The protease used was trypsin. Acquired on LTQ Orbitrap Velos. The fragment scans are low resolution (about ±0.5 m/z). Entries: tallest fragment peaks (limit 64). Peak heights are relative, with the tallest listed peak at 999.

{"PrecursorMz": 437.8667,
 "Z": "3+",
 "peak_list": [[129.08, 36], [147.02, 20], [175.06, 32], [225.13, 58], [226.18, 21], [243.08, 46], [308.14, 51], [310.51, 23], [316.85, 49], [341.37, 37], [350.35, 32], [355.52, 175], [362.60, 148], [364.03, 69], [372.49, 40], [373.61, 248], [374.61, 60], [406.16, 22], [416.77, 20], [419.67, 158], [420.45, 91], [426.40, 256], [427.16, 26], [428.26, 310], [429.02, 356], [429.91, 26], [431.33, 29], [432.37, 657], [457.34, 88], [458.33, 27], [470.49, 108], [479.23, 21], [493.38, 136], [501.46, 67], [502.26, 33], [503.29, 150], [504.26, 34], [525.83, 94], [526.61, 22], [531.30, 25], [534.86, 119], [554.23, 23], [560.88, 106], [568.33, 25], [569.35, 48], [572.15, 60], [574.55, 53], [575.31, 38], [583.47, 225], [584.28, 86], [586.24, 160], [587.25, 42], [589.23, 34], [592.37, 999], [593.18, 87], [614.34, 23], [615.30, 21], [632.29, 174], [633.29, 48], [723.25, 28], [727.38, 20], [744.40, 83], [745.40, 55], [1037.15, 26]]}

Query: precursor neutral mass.
Subtract 1.00728 from the m/z and multiply the result by 3: 1310.578 Da.

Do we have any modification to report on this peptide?
None.

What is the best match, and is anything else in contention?
KDESEHEFYK (0.99)

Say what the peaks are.
y3: 457.34
y4: 586.24
y5++: 362.60
y7++: 470.49
y8++: 534.86
y9++: 592.37
b5: 589.23
b7++: 428.26
y4-H2O: 568.33
y4-NH3: 569.35
y8-H2O++: 525.83
b7-H2O++ or b7-NH3++: 419.67
b9++ or y9-H2O++: 583.47
y3 iso1: 458.33
y4 iso1: 587.25

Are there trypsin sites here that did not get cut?
Yes, 1: after K1.

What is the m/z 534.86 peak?
That peak, m/z 534.86, is y8++: the last 8 residues (ESEHEFYK), charge 2+.

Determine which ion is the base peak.
The signal at m/z 592.37 corresponds to y9++, namely the last 9 residues (DESEHEFYK), charge 2+.